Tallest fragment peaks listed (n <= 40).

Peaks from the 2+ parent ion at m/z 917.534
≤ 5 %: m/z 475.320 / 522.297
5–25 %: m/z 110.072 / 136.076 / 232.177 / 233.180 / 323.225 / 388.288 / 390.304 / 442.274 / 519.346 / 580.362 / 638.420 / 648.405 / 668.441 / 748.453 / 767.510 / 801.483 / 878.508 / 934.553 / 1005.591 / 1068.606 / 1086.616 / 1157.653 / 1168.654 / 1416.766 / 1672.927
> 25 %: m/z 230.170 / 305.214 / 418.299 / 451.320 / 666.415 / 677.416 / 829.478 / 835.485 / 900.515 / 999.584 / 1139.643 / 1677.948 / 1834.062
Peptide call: [+304.2071]-LTFYAVSAPEK[+304.2071]
ID confidence: confident
Other contenders: none
Calculated monoisotopic mass: 1833.0533 Da | Intensity explained: 82% | Source protein: Protein EFR3 homolog A (EFR3A, A0A9F5MX34) | Protein's organism: Python bivittatus | Neutral mass: 1833.053 Da
Annotation:
451.320 y1
580.362 y2
677.416 y3
748.453 y4
835.485 y5
934.553 y6
1005.591 y7
1168.654 y8
1416.766 y10
418.299 b1
519.346 b2
666.415 b3
829.478 b4
900.515 b5
999.584 b6
1086.616 b7
1157.653 b8
648.405 b3-H2O
1068.606 b7-H2O
1139.643 b8-H2O
390.304 a1
638.420 a3
801.483 a4
1834.062 precursor
136.076 immonium Y
305.214 cleaved tag

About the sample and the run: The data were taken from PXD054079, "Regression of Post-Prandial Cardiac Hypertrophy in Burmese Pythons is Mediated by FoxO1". The material is from Python bivittatus. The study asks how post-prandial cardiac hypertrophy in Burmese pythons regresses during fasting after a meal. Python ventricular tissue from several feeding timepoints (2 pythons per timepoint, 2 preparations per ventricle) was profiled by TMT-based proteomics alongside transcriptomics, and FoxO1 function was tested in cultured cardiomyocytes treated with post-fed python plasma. Sample details: material: heart ventricle tissue; mixed: pooled feeding timepoints (TMT multiplex). The enzyme used for digestion was trypsin. Acquisition instrument: Q Exactive HF-X. Multiply charged fragments may be listed at their singly charged m/z, since the data were charge-deconvoluted.